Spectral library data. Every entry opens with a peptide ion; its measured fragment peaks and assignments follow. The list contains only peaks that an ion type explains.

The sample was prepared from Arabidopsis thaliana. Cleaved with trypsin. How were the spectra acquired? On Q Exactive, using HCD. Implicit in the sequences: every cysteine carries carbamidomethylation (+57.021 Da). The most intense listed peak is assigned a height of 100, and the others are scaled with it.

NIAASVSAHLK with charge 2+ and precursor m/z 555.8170
84.0814	19	immonium K-NH3
86.0970	31	immonium L/I
87.0559	2	a1
110.0716	14	immonium H
115.0866	2	internal AA-CO
129.1025	19	y1-H2O
130.0862	5	y1-NH3
143.0815	3	internal AA
147.1125	6	y1
185.1285	2	internal IA
200.1394	100	a2
211.1073	3	b2-NH3
228.1343	36	b2
230.1141	1	internal AAS
251.1494	4	internal HL
260.1973	2	y2
282.1433	3	b3-NH3
296.1338	4	internal SAH
299.1712	14	b3
397.2552	10	y3
409.2188	3	internal SAHL
468.2929	2	y4
654.3935	6	y6
741.4265	15	y7
812.4604	18	y8
865.4944	3	y9-H2O
883.4979	44	y9
Conf.: high, 99%

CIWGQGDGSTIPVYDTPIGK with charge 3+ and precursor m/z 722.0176
159.0914	6	immonium W
169.1334	31	internal PV-CO
173.0550	3	internal GD
183.1495	6	internal IP-CO
186.1243	3	y2-H2O
197.1285	14	internal PV
204.1339	17	y2
211.1448	3	internal IP
230.0765	3	internal GDG
246.1270	31	a2
268.1638	3	internal PIG
274.1216	15	b2
314.1332	3	internal DTP
360.1926	5	internal PVY
372.1663	7	internal WGQ
396.2599	5	y4-H2O
414.2705	55	y4
460.2000	14	b3
475.2188	12	internal PVYD
495.2703	27	y9++
515.3170	20	y5
517.2211	5	b4
576.2665	12	internal PVYDT
612.3320	4	y6-H2O
630.3434	11	y6
645.2784	12	b5
793.4074	47	y7
817.3273	5	b7
874.3514	8	b8
892.4733	18	y8
943.3699	7	b9-H2O
971.5188	5	y9-H2O
989.5296	100	y9
1044.4186	17	b10-H2O
Conf.: high, 99%